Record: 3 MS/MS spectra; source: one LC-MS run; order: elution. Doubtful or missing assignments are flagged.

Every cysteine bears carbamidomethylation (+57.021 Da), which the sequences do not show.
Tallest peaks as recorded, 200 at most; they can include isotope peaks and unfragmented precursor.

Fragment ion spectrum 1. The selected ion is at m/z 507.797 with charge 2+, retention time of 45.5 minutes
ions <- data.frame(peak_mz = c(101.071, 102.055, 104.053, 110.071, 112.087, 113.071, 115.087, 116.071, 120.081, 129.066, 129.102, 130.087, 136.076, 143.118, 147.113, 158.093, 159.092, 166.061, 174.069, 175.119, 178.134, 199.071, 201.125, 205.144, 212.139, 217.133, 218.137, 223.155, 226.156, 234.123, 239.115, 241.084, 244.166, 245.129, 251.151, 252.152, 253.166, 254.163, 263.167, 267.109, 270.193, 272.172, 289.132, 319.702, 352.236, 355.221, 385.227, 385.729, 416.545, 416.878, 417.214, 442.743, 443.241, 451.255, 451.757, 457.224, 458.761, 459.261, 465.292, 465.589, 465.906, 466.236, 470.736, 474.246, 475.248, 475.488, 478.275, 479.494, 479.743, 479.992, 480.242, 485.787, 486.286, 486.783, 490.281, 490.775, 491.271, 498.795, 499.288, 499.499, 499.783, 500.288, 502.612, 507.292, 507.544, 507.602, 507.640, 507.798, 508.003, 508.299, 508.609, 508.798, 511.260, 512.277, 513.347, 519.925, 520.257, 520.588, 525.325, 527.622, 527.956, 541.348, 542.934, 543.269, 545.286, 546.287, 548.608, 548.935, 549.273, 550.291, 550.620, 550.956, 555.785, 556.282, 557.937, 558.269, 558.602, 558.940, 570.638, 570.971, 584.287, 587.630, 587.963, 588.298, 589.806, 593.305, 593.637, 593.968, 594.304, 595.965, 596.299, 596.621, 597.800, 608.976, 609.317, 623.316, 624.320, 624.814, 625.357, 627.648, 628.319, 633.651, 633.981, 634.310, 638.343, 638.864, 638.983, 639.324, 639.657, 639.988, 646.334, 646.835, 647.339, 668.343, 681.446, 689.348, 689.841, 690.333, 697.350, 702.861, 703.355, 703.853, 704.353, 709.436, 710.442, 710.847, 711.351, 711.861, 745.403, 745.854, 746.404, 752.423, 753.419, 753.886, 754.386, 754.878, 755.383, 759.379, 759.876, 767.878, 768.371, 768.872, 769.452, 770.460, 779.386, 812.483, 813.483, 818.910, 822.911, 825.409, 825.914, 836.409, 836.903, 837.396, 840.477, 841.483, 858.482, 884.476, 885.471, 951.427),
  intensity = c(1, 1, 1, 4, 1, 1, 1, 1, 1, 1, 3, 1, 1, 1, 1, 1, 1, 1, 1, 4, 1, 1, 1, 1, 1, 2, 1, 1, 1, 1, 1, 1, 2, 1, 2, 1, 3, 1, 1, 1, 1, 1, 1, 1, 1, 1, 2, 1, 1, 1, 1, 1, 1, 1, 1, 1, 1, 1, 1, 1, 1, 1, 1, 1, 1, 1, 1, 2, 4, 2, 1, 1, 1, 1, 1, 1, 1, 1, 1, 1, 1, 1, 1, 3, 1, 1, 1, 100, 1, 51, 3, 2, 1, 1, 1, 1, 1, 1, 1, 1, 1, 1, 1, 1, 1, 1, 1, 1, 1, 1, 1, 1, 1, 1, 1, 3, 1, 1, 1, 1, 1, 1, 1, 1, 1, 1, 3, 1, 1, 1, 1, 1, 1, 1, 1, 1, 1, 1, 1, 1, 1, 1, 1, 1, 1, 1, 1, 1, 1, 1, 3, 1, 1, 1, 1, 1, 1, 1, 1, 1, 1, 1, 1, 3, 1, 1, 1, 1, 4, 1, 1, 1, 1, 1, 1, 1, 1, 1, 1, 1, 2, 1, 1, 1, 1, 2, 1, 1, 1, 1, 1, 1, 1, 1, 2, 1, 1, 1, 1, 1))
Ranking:
1. LRVTAPAMR (prob. 0.99)
Cleavages seen: 8 of 8; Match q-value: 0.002; Residues the ladder does not order: none
Peak assignments: 175.119 [y_1 +R] | 474.246 [y_4 +PAM] | 545.286 [y_5 +A] | 646.334 [y_6 +T] | 745.403 [y_7 +V] | 451.255 [y_8^2 +R] | 270.193 [b_2 +LR] | 541.348 [b_5 +VTA] | 319.702 [b_6^2 +P] | 709.436 [b_7 +A] | 355.221 [b_7^2] | 840.477 [b_8 +M] | 158.093 [y_1-NH3] | 289.132 [y_2-NH3] | 457.224 [y_4-NH3] | 628.319 [y_6-H2O] | 884.476 [y_8-NH3] | 442.743 [y_8-NH3^2] | 253.166 [b_2-NH3] | 352.236 [b_3-NH3] | 513.347 [a_5] | 681.446 [a_7] | 812.483 [a_8] | 498.795 [parent-H2O^2] | 499.288 [parent-NH3^2] | 507.798 [parent^2] | 104.053 [immonium M] | 112.087 [immonium R-NH3] | 451.757 [y_8^2 M+1] | 475.248 [y_4 M+1] | 508.299 [parent^2 M+1] | 508.798 [parent^2 M+2] | 546.287 [y_5 M+1] | 647.339 [y_6 M+1] | 710.442 [b_7 M+1] | 746.404 [y_7 M+1] | 813.483 [a_8 M+1] | 841.483 [b_8 M+1]

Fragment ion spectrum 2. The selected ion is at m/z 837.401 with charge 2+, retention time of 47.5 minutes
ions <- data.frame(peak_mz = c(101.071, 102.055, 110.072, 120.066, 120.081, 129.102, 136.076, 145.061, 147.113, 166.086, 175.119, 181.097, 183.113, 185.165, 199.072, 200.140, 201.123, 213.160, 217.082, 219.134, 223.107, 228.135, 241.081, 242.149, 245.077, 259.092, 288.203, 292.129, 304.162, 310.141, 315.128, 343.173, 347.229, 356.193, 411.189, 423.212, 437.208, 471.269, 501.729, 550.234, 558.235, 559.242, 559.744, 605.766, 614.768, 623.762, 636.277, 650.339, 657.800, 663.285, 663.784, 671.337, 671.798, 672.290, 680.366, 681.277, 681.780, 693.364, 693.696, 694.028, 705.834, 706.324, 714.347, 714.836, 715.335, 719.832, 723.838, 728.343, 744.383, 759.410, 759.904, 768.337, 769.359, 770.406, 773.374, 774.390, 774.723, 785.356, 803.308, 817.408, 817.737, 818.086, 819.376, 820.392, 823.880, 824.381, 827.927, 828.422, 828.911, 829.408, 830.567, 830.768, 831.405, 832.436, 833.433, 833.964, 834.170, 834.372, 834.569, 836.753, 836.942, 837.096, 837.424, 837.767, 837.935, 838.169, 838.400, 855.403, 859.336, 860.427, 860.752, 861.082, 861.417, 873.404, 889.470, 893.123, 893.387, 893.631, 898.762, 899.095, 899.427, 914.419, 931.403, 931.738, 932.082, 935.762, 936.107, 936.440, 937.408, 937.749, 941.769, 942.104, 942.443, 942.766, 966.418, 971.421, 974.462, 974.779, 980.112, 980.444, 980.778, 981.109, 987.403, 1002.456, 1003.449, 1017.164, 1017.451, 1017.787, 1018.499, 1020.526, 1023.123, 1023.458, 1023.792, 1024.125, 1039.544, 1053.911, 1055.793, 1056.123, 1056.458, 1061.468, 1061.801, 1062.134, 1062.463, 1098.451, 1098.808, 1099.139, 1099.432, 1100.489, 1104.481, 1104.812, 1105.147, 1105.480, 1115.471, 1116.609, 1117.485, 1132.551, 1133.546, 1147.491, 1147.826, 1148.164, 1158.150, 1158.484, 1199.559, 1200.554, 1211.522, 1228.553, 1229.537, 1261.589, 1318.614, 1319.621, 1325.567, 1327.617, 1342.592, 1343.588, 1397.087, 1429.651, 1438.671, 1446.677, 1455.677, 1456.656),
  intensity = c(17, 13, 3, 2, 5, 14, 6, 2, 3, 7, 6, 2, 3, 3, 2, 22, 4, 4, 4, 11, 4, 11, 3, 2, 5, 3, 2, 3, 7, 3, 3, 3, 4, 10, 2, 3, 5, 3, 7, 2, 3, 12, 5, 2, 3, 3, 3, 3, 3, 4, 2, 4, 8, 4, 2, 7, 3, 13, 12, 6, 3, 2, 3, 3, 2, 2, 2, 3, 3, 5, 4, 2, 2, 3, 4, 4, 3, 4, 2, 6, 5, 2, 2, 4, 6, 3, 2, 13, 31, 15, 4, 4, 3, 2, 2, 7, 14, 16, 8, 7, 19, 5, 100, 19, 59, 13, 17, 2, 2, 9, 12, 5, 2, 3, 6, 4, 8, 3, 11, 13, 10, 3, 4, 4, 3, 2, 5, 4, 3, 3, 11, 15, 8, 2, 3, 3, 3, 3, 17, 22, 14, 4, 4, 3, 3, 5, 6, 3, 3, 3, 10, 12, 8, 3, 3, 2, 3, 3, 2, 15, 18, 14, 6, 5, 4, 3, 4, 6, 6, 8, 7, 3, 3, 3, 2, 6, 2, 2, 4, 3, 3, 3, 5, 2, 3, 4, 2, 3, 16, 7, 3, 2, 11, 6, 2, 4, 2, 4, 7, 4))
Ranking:
1. NLQGENEGEDKGAIVT (prob. 0.85)
Cleavages seen: 11 of 15; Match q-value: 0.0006; Residues the ladder does not order: N1-L2, E9-G12
Peak assignments: 120.066 [y_1 +T] | 219.134 [y_2 +V] | 832.436 [y_8] | 889.470 [y_9 +G] | 1018.499 [y_10 +E] | 1132.551 [y_11 +N] | 1261.589 [y_12 +E] | 1318.614 [y_13 +G] | 1446.677 [y_14 +Q] | 723.838 [y_14^2] | 228.135 [b_2 +NL] | 356.193 [b_3 +Q] | 636.277 [b_12^2] | 1342.592 [b_13 +A] | 671.798 [b_13^2] | 1455.677 [b_14 +I] | 728.343 [b_14^2] | 102.055 [y_1-H2O] | 201.123 [y_2-H2O] | 1429.651 [y_14-NH3] | 714.836 [y_14-H2O^2] | 1325.567 [b_13-NH3] | 663.285 [b_13-NH3^2] | 719.832 [b_14-NH3^2] | 769.359 [b_15-NH3^2] | 200.140 [a_2] | 101.071 [immonium Q] | 663.784 [b_13-NH3^2 M+1] | 715.335 [y_14-H2O^2 M+1] | 833.433 [y_8 M+1] | 1133.546 [y_11 M+1] | 1319.621 [y_13 M+1] | 1343.588 [b_13 M+1]

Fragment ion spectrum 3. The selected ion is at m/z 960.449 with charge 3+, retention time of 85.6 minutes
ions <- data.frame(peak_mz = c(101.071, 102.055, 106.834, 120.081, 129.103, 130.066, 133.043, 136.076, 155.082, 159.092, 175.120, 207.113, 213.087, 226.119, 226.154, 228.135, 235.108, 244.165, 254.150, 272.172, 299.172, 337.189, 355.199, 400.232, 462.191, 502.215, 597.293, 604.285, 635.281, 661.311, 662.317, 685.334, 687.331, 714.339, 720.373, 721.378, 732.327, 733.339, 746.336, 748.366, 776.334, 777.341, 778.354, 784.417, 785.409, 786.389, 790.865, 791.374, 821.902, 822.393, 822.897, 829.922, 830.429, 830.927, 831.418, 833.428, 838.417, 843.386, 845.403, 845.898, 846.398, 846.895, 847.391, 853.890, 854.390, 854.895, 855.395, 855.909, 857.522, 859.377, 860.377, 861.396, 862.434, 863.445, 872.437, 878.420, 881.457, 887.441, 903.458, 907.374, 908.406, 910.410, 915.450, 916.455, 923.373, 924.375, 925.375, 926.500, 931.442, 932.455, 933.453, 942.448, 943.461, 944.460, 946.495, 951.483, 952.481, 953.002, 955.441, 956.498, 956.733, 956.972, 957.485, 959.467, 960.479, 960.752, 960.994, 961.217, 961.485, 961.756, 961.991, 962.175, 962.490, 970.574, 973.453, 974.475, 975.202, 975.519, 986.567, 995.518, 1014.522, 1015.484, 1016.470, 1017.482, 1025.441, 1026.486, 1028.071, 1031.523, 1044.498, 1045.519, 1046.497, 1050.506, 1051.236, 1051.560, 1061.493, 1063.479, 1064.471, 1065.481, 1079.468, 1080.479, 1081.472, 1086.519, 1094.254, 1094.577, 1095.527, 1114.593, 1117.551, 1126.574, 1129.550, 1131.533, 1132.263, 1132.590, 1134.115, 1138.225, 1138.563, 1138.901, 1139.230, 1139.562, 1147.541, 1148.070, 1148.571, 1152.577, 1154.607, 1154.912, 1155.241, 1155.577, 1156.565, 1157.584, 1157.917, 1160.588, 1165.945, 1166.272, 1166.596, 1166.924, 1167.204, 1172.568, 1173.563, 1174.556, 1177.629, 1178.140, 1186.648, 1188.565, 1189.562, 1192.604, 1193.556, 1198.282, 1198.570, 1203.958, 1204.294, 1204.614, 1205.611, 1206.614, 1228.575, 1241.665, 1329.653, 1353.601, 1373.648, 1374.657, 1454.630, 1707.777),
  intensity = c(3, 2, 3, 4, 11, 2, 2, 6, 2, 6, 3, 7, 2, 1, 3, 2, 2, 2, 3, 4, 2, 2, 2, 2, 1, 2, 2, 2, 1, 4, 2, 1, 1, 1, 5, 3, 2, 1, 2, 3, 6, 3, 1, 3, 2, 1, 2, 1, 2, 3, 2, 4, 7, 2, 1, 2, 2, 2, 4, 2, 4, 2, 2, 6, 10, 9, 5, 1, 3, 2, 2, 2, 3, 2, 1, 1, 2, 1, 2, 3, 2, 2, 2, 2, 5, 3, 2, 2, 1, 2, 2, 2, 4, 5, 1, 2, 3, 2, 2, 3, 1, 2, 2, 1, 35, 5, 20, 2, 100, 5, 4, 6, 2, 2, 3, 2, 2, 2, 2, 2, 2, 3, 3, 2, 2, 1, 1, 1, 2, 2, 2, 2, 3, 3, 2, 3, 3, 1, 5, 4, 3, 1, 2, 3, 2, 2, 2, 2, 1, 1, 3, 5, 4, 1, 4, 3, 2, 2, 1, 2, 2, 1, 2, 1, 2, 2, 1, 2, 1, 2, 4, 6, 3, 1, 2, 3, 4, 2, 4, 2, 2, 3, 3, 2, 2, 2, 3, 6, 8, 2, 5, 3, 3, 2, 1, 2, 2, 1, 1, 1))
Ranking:
1. ISGEDLMVQAQPGVTCFGVMNGGMQPR (prob. 0.40)
Peak assignments: 175.120 [y_1 +R] | 272.172 [y_2 +P] | 400.232 [y_3 +Q] | 1046.497 [y_10] | 1193.556 [y_11 +F] | 597.293 [y_11^2] | 1353.601 [y_12 +C] | 1454.630 [y_13 +T] | 1707.777 [y_16 +PGV] | 854.390 [y_16^2] | 1189.562 [y_22^2] | 502.215 [b_5] | 746.336 [b_7 +LM] | 845.403 [b_8 +V] | 973.453 [b_9 +Q] | 1044.498 [b_10 +A] | 1172.568 [b_11 +Q] | 955.441 [b_9-H2O] | 1026.486 [b_10-H2O] | 101.071 [immonium Q] | 102.055 [immonium E] | 120.081 [immonium F] | 133.043 [immonium C(cam)] | 854.895 [y_16^2 M+1] | 855.395 [y_16^2 M+2] | 1173.563 [b_11 M+1] | 1174.556 [b_11 M+2]

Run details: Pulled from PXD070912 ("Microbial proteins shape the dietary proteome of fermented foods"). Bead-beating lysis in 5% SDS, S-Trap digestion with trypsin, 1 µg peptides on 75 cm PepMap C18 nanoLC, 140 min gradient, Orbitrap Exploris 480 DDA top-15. Cleavage enzyme: trypsin. MS2 spectra: HCD, acquired on Orbitrap Exploris 480.